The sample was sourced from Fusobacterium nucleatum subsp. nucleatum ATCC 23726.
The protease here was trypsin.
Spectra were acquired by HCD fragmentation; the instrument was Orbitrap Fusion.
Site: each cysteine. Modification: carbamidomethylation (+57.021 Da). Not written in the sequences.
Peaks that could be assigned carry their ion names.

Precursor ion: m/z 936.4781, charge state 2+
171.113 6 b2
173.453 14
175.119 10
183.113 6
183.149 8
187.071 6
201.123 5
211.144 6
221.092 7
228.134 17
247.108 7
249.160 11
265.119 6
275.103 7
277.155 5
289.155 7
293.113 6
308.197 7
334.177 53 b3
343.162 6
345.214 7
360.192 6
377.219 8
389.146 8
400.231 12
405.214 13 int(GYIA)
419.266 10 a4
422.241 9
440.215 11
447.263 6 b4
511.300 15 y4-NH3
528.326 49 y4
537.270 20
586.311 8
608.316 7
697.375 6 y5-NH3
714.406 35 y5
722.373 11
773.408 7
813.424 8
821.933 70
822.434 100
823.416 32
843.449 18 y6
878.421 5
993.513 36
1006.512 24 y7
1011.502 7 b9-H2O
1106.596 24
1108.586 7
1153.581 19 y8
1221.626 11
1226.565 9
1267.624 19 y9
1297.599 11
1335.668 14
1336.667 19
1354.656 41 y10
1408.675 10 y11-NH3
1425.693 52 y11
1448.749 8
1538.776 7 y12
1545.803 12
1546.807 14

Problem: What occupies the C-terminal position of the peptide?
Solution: K, that is, lysine.

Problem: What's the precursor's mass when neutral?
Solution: 1870.942 Da [(m/z − 1.00728) × 2].

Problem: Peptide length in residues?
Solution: 15 amino acid residues.

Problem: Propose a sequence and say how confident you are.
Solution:
  LGYIASNFYEWPQRK [99%]

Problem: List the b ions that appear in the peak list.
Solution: b2, b3 and b4.